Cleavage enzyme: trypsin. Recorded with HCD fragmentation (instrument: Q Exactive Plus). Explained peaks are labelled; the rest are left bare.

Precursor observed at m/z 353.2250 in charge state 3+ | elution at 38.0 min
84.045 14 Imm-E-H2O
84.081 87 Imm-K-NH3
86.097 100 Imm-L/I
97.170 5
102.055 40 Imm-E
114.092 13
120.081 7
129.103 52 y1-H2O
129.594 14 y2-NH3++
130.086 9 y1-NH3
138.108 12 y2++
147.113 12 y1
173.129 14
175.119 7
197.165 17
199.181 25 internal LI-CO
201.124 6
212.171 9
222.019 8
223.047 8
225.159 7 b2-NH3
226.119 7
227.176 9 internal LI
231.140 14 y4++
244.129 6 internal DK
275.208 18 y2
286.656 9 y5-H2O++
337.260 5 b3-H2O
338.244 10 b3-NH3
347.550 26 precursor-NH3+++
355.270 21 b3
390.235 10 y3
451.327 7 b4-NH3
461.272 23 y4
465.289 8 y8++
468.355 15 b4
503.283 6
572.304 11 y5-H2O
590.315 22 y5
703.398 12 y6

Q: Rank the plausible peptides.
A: KLIIEADKK
Estimated probability: 99%

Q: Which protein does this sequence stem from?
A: ATP-citrate synthase (Q6AWP8), residues 620 to 628 (other genes whose proteins hold it: 1).

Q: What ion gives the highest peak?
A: The ion observed at m/z 86.097 is Imm-L/I. It represents the immonium ion of leucine or isoleucine.